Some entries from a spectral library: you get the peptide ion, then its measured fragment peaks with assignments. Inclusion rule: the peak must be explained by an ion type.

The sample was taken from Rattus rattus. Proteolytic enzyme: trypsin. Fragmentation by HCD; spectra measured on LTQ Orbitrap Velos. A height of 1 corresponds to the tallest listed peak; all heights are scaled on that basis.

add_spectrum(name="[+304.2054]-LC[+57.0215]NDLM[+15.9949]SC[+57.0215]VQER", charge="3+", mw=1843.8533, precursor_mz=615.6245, mz_values=[133.043, 158.092, 175.119, 230.076, 240.099, 248.070, 258.107, 275.081, 287.134, 304.162, 305.210, 347.138, 390.108, 390.299, 415.194, 418.294, 432.221, 503.190, 531.289, 550.327, 578.323, 691.318, 692.379, 778.350, 790.371, 807.394, 861.390, 920.477, 925.385, 974.471], intensity_values=[0.41, 0.17, 0.57, 0.10, 0.06, 0.18, 0.06, 0.12, 0.06, 0.12, 0.21, 0.05, 0.21, 0.13, 0.12, 1.00, 0.29, 0.06, 0.28, 0.06, 0.18, 0.23, 0.12, 0.60, 0.07, 0.85, 0.43, 0.08, 0.05, 0.07], ann=["C(cam) immonium", "y1-NH3", "y1", "internal ND", "internal QE-H2O", "internal SC[+57.0215]", "internal QE", "internal C[+57.0215]N", "y2-NH3", "y2", "cleaved tag", "internal SC[+57.0215]V", "internal C[+57.0215]ND", "a1", "y3-NH3", "b1", "y3", "internal C[+57.0215]NDL", "y4", "a2", "b2", "y5", "b3", "y6", "b4-NH3", "b4", "y7-CH4SO", "b5", "y7", "y8-CH4SO"])
Est. probability: 0.99

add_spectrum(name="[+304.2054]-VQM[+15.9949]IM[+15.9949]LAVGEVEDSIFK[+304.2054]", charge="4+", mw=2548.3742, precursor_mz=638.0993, mz_values=[102.055, 286.140, 299.696, 305.210, 332.162, 344.142, 404.278, 415.178, 451.315, 532.336, 536.222, 562.310, 598.383, 615.375, 679.372, 711.471, 728.457, 792.456, 875.492, 913.521, 939.490, 988.578, 1052.574, 1059.606, 1123.613, 1222.677], intensity_values=[0.11, 0.15, 0.12, 0.08, 0.04, 0.05, 0.26, 0.04, 0.57, 0.21, 0.06, 0.19, 1.00, 0.05, 0.27, 0.04, 0.03, 0.21, 0.05, 0.05, 0.29, 0.04, 0.08, 0.06, 0.18, 0.04], ann=["E immonium", "internal VGE", "y2(2+)", "cleaved tag", "internal M[+15.9949]LA", "internal VED", "b1", "internal GEVE", "y1", "b2", "internal QM[+15.9949]IM[+15.9949]", "y7-H2O(2+)", "y2", "b3-CH4SO", "b3", "y3", "b4-CH4SO", "b4", "b5-CH4SO", "y5", "b5", "b6-CH4SO", "b6", "b7-CH4SO", "b7", "b8"])
Est. probability: 0.99

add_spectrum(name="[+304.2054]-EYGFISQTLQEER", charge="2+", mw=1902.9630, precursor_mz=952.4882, mz_values=[101.071, 102.055, 112.087, 136.075, 158.092, 175.119, 287.133, 304.161, 406.258, 434.252, 597.315, 654.335, 773.417, 801.407], intensity_values=[0.31, 0.19, 0.13, 0.51, 0.44, 1.00, 0.13, 0.42, 0.15, 0.75, 0.13, 0.29, 0.14, 0.13], ann=["Q immonium", "E immonium", "R-NH3 immonium", "Y immonium", "y1-NH3", "y1", "y2-NH3", "y2", "a1", "b1", "b2", "b3", "a4", "b4"])
Est. probability: 0.99

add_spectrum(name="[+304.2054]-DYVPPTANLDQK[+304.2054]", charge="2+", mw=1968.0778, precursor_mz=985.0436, mz_values=[136.076, 195.113, 199.108, 278.151, 296.161, 305.209, 343.160, 367.197, 384.189, 420.236, 451.315, 481.241, 497.273, 555.305, 561.363, 562.347, 579.372, 583.299, 594.329, 612.297, 654.373, 682.368, 694.400], intensity_values=[0.01, 0.01, 0.01, 0.02, 0.04, 0.02, 0.01, 0.03, 0.03, 1.00, 0.05, 0.06, 0.01, 0.28, 0.02, 0.05, 0.04, 0.37, 0.03, 0.02, 0.10, 0.11, 0.02], ann=["Y immonium", "internal PP", "internal PT", "internal PPT-H2O", "internal PPT", "cleaved tag", "internal NLD", "internal PPTA", "internal PTAN", "b1", "y1", "internal PPTAN", "internal PTANL", "a2", "y2-H2O", "y2-NH3", "y2", "b2", "internal PPTANL", "internal PTANLD", "a3", "b3", "y3"])
Est. probability: 0.99